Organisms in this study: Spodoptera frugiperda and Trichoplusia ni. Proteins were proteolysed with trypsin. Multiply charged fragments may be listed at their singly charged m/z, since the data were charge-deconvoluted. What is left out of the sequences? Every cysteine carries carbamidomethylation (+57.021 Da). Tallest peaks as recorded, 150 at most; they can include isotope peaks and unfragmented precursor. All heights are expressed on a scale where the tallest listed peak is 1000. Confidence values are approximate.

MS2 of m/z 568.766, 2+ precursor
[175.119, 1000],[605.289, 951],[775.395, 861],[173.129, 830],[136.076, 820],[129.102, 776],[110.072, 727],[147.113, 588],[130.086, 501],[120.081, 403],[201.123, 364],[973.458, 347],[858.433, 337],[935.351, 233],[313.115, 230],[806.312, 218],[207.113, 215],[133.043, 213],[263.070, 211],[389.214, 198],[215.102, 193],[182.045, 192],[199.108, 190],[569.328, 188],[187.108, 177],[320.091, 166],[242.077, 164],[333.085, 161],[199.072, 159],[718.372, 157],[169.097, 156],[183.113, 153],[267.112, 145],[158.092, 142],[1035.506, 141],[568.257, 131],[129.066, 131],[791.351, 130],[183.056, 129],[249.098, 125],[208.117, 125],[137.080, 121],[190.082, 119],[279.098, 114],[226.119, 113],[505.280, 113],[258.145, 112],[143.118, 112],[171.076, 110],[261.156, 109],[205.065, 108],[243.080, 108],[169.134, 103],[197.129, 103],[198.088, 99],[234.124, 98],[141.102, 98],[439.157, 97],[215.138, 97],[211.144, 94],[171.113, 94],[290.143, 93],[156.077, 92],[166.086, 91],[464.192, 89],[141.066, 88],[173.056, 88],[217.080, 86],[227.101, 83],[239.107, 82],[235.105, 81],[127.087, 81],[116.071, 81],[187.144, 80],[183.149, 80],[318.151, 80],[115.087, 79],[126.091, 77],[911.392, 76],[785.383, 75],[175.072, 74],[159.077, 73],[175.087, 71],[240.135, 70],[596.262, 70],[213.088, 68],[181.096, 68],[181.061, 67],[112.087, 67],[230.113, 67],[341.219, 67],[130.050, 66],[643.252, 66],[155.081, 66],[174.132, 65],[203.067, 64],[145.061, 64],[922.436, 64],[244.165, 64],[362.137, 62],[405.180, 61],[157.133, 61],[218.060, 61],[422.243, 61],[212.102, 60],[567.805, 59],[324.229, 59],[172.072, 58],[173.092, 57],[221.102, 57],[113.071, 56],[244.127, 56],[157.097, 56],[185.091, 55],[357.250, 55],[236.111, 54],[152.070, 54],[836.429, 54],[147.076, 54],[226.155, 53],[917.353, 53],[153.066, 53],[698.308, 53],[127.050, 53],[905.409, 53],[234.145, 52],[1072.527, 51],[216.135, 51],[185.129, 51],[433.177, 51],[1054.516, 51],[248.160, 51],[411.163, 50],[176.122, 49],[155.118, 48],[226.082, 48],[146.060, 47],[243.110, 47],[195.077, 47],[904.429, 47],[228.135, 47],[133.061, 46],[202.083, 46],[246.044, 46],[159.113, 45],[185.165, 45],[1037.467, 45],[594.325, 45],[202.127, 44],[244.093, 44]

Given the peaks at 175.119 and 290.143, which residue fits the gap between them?
The distance between the peaks is 115.024, which fits the residue mass of aspartate (D), 115.027.

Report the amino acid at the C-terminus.
Residue: arginine (R).

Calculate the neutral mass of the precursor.
1135.517 Da, obtained as 2 × (m/z − 1.00728).

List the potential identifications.
VDM[Oxidation]GLSEVDR, 0.99

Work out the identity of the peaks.
immonium R-NH3 = 112.087, y1-NH3 = 158.092, y1 = 175.119, y1 isotope = 176.122, a2 = 187.108, b2 = 215.102, internal GLS-H2O = 240.135, internal GLS = 258.145, y2 = 290.143, internal DM[Oxidation]G = 320.091, b3 = 362.137, y3 = 389.214, internal M[Oxidation]GLS = 405.180, internal DM[Oxidation]GL = 433.177, y5 = 605.289, y6 = 718.372, y7 = 775.395, y8-CH4SO = 858.433, y8-NH3 = 905.409, y8 = 922.436, y9-CH4SO = 973.458

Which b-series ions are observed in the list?
b2 and b3.

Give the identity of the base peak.
The m/z 175.119 peak is y1, meaning the last residue (R), charge 1+.

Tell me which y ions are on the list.
y1, y2, y3, y5, y6, y7 and y8.